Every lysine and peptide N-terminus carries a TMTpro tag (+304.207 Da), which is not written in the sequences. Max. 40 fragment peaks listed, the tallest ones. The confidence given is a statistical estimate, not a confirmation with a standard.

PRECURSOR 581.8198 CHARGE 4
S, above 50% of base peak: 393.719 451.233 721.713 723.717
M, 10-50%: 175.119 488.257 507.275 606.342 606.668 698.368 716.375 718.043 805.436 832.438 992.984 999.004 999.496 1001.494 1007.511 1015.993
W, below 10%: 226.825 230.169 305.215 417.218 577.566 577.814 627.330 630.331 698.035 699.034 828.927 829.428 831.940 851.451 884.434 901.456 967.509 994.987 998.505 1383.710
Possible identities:
* SDVQAAKDDAARANQR | high, 99%
Elemental formula: C83[13C]14H164N28[15N]4O33
Intensity explained: 48%
Bonds covered: 8 of 15
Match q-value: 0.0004
Precursor neutral mass: 2323.250 Da
Residues the ladder does not order: S1-D2, Q4-A5, A6-D8, A10-R12, N14-Q15
Peak assignments: 175.119 [y1]; 305.215 [intact tag]; 393.719 [y7++]; 417.218 [y3]; 451.233 [y8++]; 488.257 [y4]; 507.275 [b2]; 577.566 [parent-NH3++++]; 577.814 [parent-NH3++++ 13C]; 606.342 [b3]; 606.668 [y14+++]; 627.330 [y5-NH3]; 698.368 [y6-NH3]; 805.436 [b5]; 832.438 [b11-NH3++]; 851.451 [y13-NH3++]; 884.434 [y8-NH3]; 901.456 [y8]

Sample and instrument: Digestion protease: trypsin. The spectra were recorded on Orbitrap Fusion Lumos.